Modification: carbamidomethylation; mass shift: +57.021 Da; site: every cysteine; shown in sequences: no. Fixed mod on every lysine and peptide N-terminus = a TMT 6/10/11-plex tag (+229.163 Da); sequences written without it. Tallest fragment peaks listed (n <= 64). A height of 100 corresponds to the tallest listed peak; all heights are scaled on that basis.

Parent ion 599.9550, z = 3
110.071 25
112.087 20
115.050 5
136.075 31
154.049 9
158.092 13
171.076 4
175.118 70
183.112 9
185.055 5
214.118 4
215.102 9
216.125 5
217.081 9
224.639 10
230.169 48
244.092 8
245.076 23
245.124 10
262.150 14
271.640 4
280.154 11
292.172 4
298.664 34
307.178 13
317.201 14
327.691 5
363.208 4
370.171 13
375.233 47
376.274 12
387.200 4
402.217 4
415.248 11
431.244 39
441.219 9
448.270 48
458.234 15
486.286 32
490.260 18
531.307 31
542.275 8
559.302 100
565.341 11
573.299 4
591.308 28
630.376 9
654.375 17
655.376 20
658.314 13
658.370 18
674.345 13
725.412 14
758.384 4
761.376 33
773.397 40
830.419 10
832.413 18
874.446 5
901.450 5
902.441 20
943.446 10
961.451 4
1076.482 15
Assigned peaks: 175.118 [y1] | 262.150 [y2] | 375.233 [y3] | 490.260 [y4] | 591.308 [y5] | 317.201 [b1] | 431.244 [b2] | 559.302 [b3] | 658.370 [b4] | 773.397 [b5] | 902.441 [b6] | 158.092 [y1-NH3] | 245.124 [y2-NH3] | 573.299 [y5-H2O] | 674.345 [y6-CH4SO] | 761.376 [y7-CH4SO] | 832.413 [y8-CH4SO] | 961.451 [y9-CH4SO] | 1076.482 [y10-CH4SO] | 542.275 [b3-NH3] | 531.307 [a3] | 630.376 [a4] | 874.446 [a6] | 215.102 [internal VD] | 217.081 [internal TD] | 245.076 [internal DE] | 112.087 [imm R-NH3] | 230.169 [cleaved tag]
Assignment: SNQVDEASM(ox)TDLSR
Posterior probability: 99%
Competing matches: nothing close
Mods: oxidation on M9; Formula: C68[13C]4H121N20[15N]O30S; Intensity explained: 61%; Source protein: non-specific serine/threonine protein kinase (CHLRE_05g232750v5, Q6UPR2); Location: 482-495; Precursor neutral mass: 1796.843 Da; Stretches of unproven order: A7-M9
Probable co-eluting peptide: NAAPAAAGGEVAEAPDR (3+, m/z 599.31): 387.200 [y3] | 415.248 [b2] | 458.234 [y4] | 486.286 [b3] | 654.375 [b5] | 658.314 [y6] | 725.412 [b6] | 943.446 [y9]

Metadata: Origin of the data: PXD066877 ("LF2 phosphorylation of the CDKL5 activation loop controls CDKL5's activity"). This sample is of Chlamydomonas reinhardtii origin. Recorded for this sample: method: TMT 6-plex, Q Exactive Plus. Cleavage enzyme: trypsin. For these spectra the fragmentation method was HCD.